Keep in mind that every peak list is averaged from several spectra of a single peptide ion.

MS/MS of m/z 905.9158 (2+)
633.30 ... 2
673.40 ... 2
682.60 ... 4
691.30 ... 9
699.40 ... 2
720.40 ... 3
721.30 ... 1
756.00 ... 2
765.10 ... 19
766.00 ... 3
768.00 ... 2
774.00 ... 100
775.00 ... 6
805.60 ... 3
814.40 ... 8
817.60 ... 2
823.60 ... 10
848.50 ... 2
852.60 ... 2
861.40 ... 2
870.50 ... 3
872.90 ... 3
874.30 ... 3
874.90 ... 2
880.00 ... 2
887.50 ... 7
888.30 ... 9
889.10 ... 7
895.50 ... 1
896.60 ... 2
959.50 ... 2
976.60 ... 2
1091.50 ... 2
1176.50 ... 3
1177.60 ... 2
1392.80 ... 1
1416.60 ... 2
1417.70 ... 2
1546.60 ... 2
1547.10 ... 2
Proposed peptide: TYPGSESLQQSTHTQF
Est. probability: 99%
Mods: none; Molecular formula: C78H115N21O29; Bond coverage: 7 of 15; Source protein: Meiotically up-regulated gene 166 protein (mug166, O94664); Residues: 219-234; Taxon: Schizosaccharomyces pombe; Order not shown by the fragments: T1-Y2, P3-E6, S7-Q9, T12-H13, T14-Q15
What each peak is: {"y5": 633.30, "y6": 720.40, "y6 13C": 721.30, "y14-H2O++": 765.10, "y14++": 774.00, "b15++": 823.60, "y7": 848.50, "b10": 1091.50, "y10": 1176.50, "y10 13C": 1177.60, "b13": 1416.60, "b13 13C": 1417.70, "y14": 1546.60}

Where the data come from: Sampled organism(s): Schizosaccharomyces pombe. Which fragmentation method? CID. Expect fragment mass errors of up to 0.5 m/z.